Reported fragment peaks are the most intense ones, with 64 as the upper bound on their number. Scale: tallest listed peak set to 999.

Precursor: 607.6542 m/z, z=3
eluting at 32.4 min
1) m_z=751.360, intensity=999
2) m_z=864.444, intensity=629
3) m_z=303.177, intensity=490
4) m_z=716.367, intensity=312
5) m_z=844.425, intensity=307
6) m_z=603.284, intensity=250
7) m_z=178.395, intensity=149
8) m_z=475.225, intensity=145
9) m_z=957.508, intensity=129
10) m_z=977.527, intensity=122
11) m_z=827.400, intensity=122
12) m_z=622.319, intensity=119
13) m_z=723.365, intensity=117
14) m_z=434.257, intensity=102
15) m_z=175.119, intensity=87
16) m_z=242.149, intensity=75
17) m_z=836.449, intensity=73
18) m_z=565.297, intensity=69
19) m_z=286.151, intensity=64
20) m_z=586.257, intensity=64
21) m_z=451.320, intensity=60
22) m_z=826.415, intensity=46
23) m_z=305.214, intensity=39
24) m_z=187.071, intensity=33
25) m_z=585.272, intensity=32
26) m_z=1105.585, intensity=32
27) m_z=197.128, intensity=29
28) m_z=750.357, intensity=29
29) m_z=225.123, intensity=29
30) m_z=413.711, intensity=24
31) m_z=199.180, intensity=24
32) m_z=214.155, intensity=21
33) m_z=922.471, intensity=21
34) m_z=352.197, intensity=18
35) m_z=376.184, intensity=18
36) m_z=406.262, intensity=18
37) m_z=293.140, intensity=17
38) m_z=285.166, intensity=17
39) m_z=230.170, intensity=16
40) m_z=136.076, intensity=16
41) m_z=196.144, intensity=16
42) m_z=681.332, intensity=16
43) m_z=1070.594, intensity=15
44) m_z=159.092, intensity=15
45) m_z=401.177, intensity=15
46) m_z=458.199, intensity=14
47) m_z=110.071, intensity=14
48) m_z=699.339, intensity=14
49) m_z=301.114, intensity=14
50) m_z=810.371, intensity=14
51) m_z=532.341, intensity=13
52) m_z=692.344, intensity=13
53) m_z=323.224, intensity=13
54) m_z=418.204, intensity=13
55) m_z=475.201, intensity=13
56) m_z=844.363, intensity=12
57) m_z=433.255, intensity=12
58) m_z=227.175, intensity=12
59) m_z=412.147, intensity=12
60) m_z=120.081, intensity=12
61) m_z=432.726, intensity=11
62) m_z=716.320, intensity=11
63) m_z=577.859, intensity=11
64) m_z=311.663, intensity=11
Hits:
- [TMTpro]-EMGEIIQLQGDQR: 0.99
Modifications: a TMTpro tag on the N-terminus
Theoretical neutral mass: 1819.9423 Da
Error: -0.8 ppm
Bond coverage: 12 of 12
Source protein: Eukaryotic translation initiation factor eIF-1 (SUI1, P32911)
Neutral mass: 1819.941 Da
Specificity: one end was not made by the enzyme
Matched peaks:
ion	m/z
y1	175.119
int(GE)	187.071
int(II-CO)	199.180
int(IQ-CO)	214.155
int(II)	227.175
int(IQ)	242.149
y2-H2O	285.166
y2-NH3	286.151
y5-H2O++	293.140
int(QGD)	301.114
y2	303.177
tag ion	305.214
y3-NH3	401.177
a1	406.262
y7-H2O++	413.711
y3	418.204
b1	434.257
y4-NH3	458.199
y4	475.225
b2	565.297
y5-H2O	585.272
y5-NH3	586.257
y5	603.284
b3	622.319
y6-NH3	699.339
y6	716.367
a4	723.365
b4	751.360
y7-H2O	826.415
y7-NH3	827.400
a5	836.449
y7	844.425
b5	864.444
y8	957.508
b6	977.527
y9	1070.594
b7	1105.585

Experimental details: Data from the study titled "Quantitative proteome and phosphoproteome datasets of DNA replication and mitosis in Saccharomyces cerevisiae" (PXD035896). Sample source (organism): Saccharomyces cerevisiae. Sample conditions: strain: W303; material: cells; genotype: wild type; medium: YEPD (yeast extract, peptone, glucose); method: TMT isobaric labelling. Digestion: trypsin. Fragmentation technique: HCD.